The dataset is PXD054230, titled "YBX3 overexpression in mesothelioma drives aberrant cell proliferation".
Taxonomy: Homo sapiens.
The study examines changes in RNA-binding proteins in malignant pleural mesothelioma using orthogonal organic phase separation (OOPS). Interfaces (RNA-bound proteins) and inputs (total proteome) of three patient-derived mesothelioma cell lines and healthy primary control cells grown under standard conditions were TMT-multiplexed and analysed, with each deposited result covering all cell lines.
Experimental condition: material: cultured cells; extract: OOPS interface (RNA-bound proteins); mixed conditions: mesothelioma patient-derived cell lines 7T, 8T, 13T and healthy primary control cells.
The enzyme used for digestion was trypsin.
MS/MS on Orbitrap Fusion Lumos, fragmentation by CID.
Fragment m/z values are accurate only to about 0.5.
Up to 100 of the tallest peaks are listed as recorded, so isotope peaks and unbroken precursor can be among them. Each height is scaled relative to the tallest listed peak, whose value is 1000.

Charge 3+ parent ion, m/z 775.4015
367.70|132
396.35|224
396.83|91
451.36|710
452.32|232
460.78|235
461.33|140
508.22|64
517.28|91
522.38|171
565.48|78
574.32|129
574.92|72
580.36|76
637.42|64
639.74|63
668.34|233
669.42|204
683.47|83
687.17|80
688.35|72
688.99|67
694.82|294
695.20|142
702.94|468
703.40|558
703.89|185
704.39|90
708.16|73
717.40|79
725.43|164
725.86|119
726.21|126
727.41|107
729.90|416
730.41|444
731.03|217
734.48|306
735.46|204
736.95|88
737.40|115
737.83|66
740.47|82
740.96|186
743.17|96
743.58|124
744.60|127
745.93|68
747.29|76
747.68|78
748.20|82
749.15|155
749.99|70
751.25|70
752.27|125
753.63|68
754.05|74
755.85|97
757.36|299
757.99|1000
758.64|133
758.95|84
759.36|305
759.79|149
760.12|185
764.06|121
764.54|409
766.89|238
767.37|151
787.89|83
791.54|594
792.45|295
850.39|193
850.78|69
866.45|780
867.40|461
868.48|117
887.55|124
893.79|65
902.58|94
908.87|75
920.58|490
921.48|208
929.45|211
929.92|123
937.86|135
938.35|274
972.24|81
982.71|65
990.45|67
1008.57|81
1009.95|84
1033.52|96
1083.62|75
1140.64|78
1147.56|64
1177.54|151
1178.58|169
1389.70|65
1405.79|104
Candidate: [TMTpro]-M[Oxidation]DAEVPDVNIEGPDAK[TMTpro] - 99%
Elemental formula: C87[13C]14H164N20[15N]4O35S
Theoretical neutral mass: 2323.1863 Da
Mass error: -1.5 ppm
Intensity explained: 35%
Cleavages seen: 9 of 15
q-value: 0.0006
Protein match: Neuroblast differentiation-associated protein AHNAK (AHNAK, Q09666)
Protein positions: 1418-1433
Taxon: Homo sapiens
Order not fixed by the main ion series: M1-V5, P6-V8
Identified fragments: 866.45 = b5; 451.36 = y1; 791.54 = y5; 920.58 = y6; 702.94 = b10²⁺; 867.40 = b5 iso1; 729.90 = y11²⁺; 734.48 = y4; 792.45 = y5 iso1; 460.78 = y6²⁺; 396.35 = y5²⁺; 921.48 = y6 iso1; 522.38 = y2; 1177.54 = b8; 767.37 = b4 or b11²⁺; 574.32 = y8²⁺; 1033.52 = y7; 717.40 = y4-NH3; 565.48 = y8-H2O²⁺; 580.36 = b8-H2O²⁺; 637.42 = y3; 1147.56 = y8